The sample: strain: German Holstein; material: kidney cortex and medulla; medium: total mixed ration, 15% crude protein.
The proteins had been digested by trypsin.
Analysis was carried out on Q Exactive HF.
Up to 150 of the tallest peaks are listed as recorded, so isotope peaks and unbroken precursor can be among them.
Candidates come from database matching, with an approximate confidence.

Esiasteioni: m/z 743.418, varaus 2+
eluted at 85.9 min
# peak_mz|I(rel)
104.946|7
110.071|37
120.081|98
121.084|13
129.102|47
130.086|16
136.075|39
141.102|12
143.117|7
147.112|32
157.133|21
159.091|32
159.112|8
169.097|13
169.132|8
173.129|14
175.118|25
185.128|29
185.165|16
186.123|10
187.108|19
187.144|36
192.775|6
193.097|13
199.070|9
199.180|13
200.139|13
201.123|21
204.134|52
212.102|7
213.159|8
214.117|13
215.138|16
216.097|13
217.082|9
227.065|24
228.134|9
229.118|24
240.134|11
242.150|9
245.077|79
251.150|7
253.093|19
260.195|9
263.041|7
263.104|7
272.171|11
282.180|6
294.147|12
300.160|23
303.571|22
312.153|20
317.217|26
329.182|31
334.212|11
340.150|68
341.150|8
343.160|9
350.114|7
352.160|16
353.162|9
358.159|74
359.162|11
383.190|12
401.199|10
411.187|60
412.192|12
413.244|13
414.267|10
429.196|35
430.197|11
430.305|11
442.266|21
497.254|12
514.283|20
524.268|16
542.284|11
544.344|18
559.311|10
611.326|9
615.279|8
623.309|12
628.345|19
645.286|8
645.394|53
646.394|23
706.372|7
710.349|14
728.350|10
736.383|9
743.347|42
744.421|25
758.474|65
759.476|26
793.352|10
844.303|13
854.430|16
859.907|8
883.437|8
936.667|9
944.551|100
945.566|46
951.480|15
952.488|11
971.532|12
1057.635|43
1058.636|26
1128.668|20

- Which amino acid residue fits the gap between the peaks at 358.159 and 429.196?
  The spacing of 71.037 matches alanine (A), whose residue mass is 71.037.

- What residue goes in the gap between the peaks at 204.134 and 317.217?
  A gap of 113.083 fits leucine or isoleucine (L/I), residue mass 113.084.

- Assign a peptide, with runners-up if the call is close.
  EDLALWLTNLLGK
Assignment confidence: 99%

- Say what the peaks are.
  147.112 [y1 +K], 204.134 [y2 +G], 317.217 [y3 +L], 430.305 [y4 +L], 544.344 [y5 +N], 645.394 [y6 +T], 758.474 [y7 +L], 944.551 [y8 +W], 1057.635 [y9 +L], 1128.668 [y10 +A], 245.077 [b2 +ED], 358.159 [b3 +L], 429.196 [b4 +A], 542.284 [b5 +L], 129.102 [y1-H2O], 130.086 [y1-NH3], 186.123 [y2-H2O], 187.108 [y2-NH3], 227.065 [b2-H2O], 340.150 [b3-H2O], 411.187 [b4-H2O], 524.268 [b5-H2O], 710.349 [b6-H2O], 217.082 [a2], 401.199 [a4], 514.283 [a5], 157.133 [internal LA-CO], 185.128 [internal LA], 187.144 [internal LT-CO], 200.139 [internal NL-CO], 201.123 [internal DL-CO], 215.138 [internal LT], 216.097 [internal TN], 228.134 [internal NL], 229.118 [internal DL], 329.182 [internal LTN], 442.266 [internal LTNL], 159.091 [imm W], 341.150 [b3-H2O+i], 359.162 [b3+i], 412.192 [b4-H2O+i], 430.197 [b4+i], 646.394 [y6+i], 759.476 [y7+i], 1058.636 [y9+i]